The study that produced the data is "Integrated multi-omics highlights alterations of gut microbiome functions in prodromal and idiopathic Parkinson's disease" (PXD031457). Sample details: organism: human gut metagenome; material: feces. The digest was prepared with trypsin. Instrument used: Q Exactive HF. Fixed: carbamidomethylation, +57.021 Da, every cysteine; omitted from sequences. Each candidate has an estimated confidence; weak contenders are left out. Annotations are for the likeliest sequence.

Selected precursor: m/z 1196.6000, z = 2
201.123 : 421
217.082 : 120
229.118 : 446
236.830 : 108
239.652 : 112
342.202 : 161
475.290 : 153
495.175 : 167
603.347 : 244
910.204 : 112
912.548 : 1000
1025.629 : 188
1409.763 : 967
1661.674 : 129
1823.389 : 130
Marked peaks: 475.290 = y5+ | 603.347 = y6+ | 912.548 = y9+ | 1025.629 = y10+ | 1409.763 = y14+ | 229.118 = b2+ | 342.202 = b3+ | 201.123 = a2+ | 217.082 = internal SE | 495.175 = internal SEYD
Putative peptide: DLLSEYDFPGDDLPVIQGSALK
Confidence in the match: very likely, 90%
Other candidates: none
Modified residues: none
Formula: C108H166N24O37
Calculated monoisotopic mass: 2391.1846 Da
Explained intensity: 87%
Bond coverage: 7 of 21
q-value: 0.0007
Measured neutral mass: 2391.185 Da